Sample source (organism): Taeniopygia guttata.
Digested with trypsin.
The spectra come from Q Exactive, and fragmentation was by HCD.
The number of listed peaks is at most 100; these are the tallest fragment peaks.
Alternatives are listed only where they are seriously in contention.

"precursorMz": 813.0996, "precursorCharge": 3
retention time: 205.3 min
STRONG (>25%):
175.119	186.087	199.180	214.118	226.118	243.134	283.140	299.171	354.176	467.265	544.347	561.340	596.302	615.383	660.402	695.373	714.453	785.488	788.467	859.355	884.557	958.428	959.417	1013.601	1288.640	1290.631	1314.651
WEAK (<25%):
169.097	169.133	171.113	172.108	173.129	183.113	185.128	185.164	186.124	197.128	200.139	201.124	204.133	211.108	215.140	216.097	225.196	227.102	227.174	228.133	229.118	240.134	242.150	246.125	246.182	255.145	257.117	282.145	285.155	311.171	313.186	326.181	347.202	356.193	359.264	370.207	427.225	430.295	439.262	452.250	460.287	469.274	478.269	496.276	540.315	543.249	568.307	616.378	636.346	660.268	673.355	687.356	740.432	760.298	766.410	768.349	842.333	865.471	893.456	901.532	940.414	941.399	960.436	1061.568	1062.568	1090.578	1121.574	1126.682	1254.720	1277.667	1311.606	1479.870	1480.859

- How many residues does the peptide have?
  It contains 25 residues.

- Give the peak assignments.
  b2 186.09
internal-PGA 226.12
internal-GAL 242.15
y2 246.18
b3-NH3 282.15
internal-PGAG 283.14
internal-VAN 285.16
b3 299.17
internal-AGAL 313.19
internal-PGAGA 354.18
internal-AVAN 356.19
y3 359.26
internal-ANAL 370.21
y4 430.30
internal-PGAGAL 467.27
b5 543.25
y5 544.35
y6 615.38
y7 714.45
y16 2+ 740.43
b7 760.30
y8 785.49
b8-NH3 842.33
b8 859.36
y9 884.56
b9-H2O 940.41
b9-NH3 941.40
b9 958.43
y10 1013.60
y11 1126.68
b14 1311.61
y16 1479.87

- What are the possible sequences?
  NAIEDGC(cam)VVPGAGALEVAVANALVK
Estimated probability: 0.99

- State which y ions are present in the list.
  y2, y3, y4, y5, y6, y7, y8, y9, y10, y11 and y16.